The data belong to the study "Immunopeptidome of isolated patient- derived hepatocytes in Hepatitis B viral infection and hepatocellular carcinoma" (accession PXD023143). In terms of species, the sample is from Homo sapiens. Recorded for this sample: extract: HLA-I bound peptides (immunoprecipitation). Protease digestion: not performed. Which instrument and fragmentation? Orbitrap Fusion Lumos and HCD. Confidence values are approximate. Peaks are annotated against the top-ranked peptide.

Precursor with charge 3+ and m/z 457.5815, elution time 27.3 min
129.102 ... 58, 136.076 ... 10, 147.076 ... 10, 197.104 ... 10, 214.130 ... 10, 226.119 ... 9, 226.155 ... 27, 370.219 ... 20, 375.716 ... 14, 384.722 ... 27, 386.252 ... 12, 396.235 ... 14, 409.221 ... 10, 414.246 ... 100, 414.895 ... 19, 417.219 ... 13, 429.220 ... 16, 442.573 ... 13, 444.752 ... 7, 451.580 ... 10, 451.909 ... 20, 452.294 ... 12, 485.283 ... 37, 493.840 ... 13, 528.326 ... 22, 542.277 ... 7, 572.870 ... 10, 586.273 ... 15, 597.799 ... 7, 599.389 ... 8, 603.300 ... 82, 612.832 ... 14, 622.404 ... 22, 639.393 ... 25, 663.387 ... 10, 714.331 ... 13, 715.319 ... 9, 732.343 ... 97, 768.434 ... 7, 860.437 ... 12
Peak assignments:
ion	m/z
y1 +Q	147.076
y3 +RN	417.219
y4 +W	603.300
y5 +E	732.343
y6 +K	860.437
b2 +GR	214.130
b4 +VT	414.246
b6 +PK	639.393
b7 +E	768.434
b7^2+	384.722
b10^2+ +WRN	612.832
y4-17	586.273
y5-18	714.331
y5-17	715.319
b2-17	197.104
b4-18	396.235
b7-18^2+	375.716
a4	386.252
precursor-18^3+	451.580
precursor-17^3+	451.909
int. PK	226.155
Call: GRVTPKEWRNQ, probability 99%
Theoretical neutral mass: 1369.7215 Da | Mass error: +0.9 ppm | Intensity explained: 64% | Cleavages seen: 7 of 10 | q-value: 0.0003 | From protein: Cytochrome c oxidase subunit 7B, mitochondrial (COX7B, P24311) | Location: 70-80 | Species: Homo sapiens | Measured neutral mass: 1369.723 Da